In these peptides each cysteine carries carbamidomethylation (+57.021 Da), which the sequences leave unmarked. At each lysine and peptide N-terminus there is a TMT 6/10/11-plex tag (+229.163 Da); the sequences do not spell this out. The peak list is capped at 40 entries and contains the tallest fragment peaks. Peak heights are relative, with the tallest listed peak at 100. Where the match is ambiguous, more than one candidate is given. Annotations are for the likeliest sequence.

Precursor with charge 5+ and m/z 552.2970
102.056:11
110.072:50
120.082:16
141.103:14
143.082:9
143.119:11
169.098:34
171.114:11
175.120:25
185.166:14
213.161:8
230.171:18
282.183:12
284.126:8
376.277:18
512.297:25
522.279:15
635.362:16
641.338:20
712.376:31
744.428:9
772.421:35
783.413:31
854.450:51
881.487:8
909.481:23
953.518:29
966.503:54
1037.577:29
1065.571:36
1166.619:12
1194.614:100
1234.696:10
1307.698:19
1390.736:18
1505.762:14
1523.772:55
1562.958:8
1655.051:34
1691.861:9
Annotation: 102.06 imm E; 110.07 imm H; 141.10 internal-PA-CO; 143.08 internal-AA; 143.12 internal-VA-CO; 169.10 internal-PA; 171.11 internal-VA; 175.12 y1; 185.17 internal-IV-CO; 213.16 internal-IV; 230.17 cleaved tag; 282.18 internal-PAI; 284.13 internal-DPA; 512.30 y4; 522.28 b2; 635.36 b3; 641.34 y5; 712.38 y6; 744.43 a4; 772.42 b4; 783.41 y7; 854.45 y8; 881.49 a5; 909.48 b5; 953.52 y9; 966.50 b6; 1037.58 a7; 1065.57 b7; 1166.62 a8; 1194.61 b8; 1234.70 y12; 1307.70 b9; 1390.74 b10-H2O; 1505.76 b11-H2O; 1523.77 b11; 1691.86 b13
Likeliest peptide: YELHHGVEITDPAIVAAAELSHR (confidence 0.99)
Bonds covered: 17 of 22; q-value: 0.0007; Protein match: Chaperone protein ClpB (clpB1, Q0K9H5); Measured neutral mass: 2756.449 Da; Order taken from the database: Y1-E2, T10-D11, P12-A13, L20-H22

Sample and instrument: The sample was prepared from Cupriavidus necator H16. Digestion: trypsin. Instrument | Q Exactive. The software merged each recognised isotope cluster into one peak at charge 1.